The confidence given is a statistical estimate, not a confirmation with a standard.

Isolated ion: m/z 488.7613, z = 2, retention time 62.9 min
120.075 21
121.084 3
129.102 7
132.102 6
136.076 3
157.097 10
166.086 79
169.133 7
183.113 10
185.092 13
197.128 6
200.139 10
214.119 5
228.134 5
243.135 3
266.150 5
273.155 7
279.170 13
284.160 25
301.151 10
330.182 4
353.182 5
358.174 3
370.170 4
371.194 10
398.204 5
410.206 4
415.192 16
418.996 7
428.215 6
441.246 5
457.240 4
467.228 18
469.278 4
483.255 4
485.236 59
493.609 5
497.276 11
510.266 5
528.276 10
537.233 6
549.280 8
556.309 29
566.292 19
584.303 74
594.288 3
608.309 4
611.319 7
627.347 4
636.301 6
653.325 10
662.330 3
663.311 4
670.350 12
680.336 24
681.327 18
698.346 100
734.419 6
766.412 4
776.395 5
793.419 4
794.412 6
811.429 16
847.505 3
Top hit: SPVSGGVNLF - secure, 99%
Modified residues: none
Formula: C44H69N11O14
Precursor error: +5.6 ppm
Matched intensity: 75%
Cleavages seen: 8 of 9
Protein match: Telomerase RNA component interacting RNase (TRIR, Q9BQ61)
Location: 50-59
Organism: Homo sapiens
Neutral mass: 975.508 Da
Order not shown by the fragments: S1-P2
Ion assignments: a2 at 157.10 | y1 at 166.09 | int PV-CO at 169.13 | b2 at 185.09 | int PV at 197.13 | int NL-CO at 200.14 | int VN at 214.12 | int NL at 228.13 | b3-H2O at 266.15 | y2 at 279.17 | b3 at 284.16 | int VSGG at 301.15 | b4-H2O at 353.18 | b4 at 371.19 | int PVSGG at 398.20 | b5-H2O at 410.21 | b5 at 428.22 | a6 at 457.24 | b6-H2O at 467.23 | b6 at 485.24 | int PVSGGV at 497.28 | a7 at 556.31 | b7-H2O at 566.29 | b7 at 584.30 | a8 at 670.35 | b8-H2O at 680.34 | b8-NH3 at 681.33 | b8 at 698.35 | b9-H2O at 793.42 | b9-NH3 at 794.41 | b9 at 811.43

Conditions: Sample species: Homo sapiens. Cryomilled cell lysis, HLA-I immunoaffinity purification with W6/32, acid elution, RP-HPLC fractionation pooled into 9 pools, iRT peptides spiked; DDA LC-MS/MS on Q Exactive Plus. Sample conditions: strain: C1R.B*35:01; material: B-lymphoblastoid cells; genotype: transfected with HLA-B*35:01; treatment: uninfected; extract: HLA class I peptides immunopurified with W6/32 antibody; fraction: pool 4. Prep note: protease digestion skipped.